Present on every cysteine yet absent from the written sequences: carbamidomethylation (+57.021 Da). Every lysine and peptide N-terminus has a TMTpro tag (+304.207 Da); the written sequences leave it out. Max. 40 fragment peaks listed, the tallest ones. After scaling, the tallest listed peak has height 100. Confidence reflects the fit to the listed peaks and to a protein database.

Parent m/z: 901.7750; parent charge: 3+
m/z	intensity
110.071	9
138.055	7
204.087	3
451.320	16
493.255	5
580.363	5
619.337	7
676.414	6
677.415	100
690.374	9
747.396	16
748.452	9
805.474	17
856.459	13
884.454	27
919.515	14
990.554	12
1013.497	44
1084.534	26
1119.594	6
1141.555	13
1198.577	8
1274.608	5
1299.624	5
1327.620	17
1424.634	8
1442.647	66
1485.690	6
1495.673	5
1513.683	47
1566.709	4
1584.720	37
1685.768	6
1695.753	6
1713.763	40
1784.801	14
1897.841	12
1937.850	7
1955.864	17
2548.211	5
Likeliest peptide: GQEAGHEAGGEDAAEANGAPEK (0.99)
Elemental formula: C99[13C]14H177N29[15N]4O43
Monoisotopic mass: 2702.3029 Da
Matched intensity: 93%
Bond coverage: 19 of 21
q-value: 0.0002
Source protein: Cell growth-regulating nucleolar protein (Lyar, Q6AYK5)
Position in protein: 221-242
Protein's organism: Rattus norvegicus
Residues the ladder does not order: G1-E3
Labelled peaks:
451.320: y1
580.363: y2
677.415: y3
748.452: y4
805.474: y5
919.515: y6
990.554: y7
1119.594: y8
619.337: b3
690.374: b4
747.396: b5
884.454: b6
1013.497: b7
1084.534: b8
1141.555: b9
1198.577: b10
1327.620: b11
1442.647: b12
1513.683: b13
1584.720: b14
1713.763: b15
1784.801: b16
1955.864: b18
1424.634: b12-H2O
1495.673: b13-H2O
1566.709: b14-H2O
1695.753: b15-H2O
1937.850: b18-H2O
856.459: a6
1299.624: a11
1485.690: a13
1685.768: a15
110.071: immonium H

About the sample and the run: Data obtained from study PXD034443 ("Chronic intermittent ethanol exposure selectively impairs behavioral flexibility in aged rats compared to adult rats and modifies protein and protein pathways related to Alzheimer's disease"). Organism: Rattus norvegicus. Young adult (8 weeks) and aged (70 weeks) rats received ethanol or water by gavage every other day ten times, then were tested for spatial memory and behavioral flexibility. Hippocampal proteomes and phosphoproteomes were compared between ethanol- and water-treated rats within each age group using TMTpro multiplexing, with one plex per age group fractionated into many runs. Sample conditions: material: hippocampus; time: young adult (8 weeks old at start); tmt mix: ethanol gavage and water gavage rats; fraction: 2. Protein digestion was performed with trypsin. Instrument for these spectra: Q Exactive HF.